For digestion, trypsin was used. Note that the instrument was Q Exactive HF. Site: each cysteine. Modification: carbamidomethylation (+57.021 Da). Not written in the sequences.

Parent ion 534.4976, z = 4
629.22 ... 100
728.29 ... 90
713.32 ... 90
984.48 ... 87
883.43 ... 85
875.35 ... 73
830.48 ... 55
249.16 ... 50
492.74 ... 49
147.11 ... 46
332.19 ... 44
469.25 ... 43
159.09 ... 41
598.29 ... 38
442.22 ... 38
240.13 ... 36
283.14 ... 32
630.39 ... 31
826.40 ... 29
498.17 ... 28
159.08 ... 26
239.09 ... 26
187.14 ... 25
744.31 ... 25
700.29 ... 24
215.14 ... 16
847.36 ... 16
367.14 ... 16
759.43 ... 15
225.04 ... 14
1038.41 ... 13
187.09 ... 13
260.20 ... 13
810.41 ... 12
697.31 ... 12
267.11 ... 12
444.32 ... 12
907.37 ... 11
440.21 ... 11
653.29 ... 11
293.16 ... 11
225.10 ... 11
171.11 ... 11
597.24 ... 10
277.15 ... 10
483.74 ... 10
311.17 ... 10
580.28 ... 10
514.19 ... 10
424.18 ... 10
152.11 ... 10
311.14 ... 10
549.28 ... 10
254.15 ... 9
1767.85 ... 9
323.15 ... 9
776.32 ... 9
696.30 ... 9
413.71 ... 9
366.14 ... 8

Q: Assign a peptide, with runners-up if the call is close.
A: MMNHDVFYLTGLDEHGQK
Posterior probability: 99%

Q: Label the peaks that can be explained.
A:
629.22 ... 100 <b5>
728.29 ... 90 <b6>
713.32 ... 90 <y6>
984.48 ... 87 <y9>
883.43 ... 85 <y8>
875.35 ... 73 <b7>
830.48 ... 55 <unassigned>
249.16 ... 50 <internal-YL-CO>
492.74 ... 49 <y9^2>
147.11 ... 46 <y1>
332.19 ... 44 <y3>
469.25 ... 43 <y4>
159.09 ... 41 <unassigned>
598.29 ... 38 <y5>
442.22 ... 38 <y8^2>
240.13 ... 36 <unassigned>
283.14 ... 32 <internal-FY-CO>
630.39 ... 31 <unassigned>
826.40 ... 29 <y7>
498.17 ... 28 <internal-MNHD>
159.08 ... 26 <internal-TG>
239.09 ... 26 <unassigned>
187.14 ... 25 <internal-LT-CO>
744.31 ... 25 <unassigned>
700.29 ... 24 <a6>
215.14 ... 16 <internal-LT>
847.36 ... 16 <a7>
367.14 ... 16 <internal-NHD>
759.43 ... 15 <unassigned>
225.04 ... 14 <unassigned>
1038.41 ... 13 <b8>
187.09 ... 13 <unassigned>
260.20 ... 13 <unassigned>
810.41 ... 12 <unassigned>
697.31 ... 12 <unassigned>
267.11 ... 12 <internal-EH>
444.32 ... 12 <unassigned>
907.37 ... 11 <unassigned>
440.21 ... 11 <unassigned>
653.29 ... 11 <unassigned>
293.16 ... 11 <unassigned>
225.10 ... 11 <unassigned>
171.11 ... 11 <internal-GL>
597.24 ... 10 <unassigned>
277.15 ... 10 <internal-YL>
483.74 ... 10 <y9-H2O^2>
311.17 ... 10 <unassigned>
580.28 ... 10 <y5-H2O>
514.19 ... 10 <b4>
424.18 ... 10 <unassigned>
152.11 ... 10 <unassigned>
311.14 ... 10 <internal-FY>
549.28 ... 10 <y10^2>
254.15 ... 9 <unassigned>
1767.85 ... 9 <unassigned>
323.15 ... 9 <internal-HGQ>
776.32 ... 9 <unassigned>
696.30 ... 9 <y6-NH3>
413.71 ... 9 <y7^2>
366.14 ... 8 <unassigned>

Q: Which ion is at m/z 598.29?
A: m/z 598.29 = y5; the last 5 residues (EHGQK), charge 1+.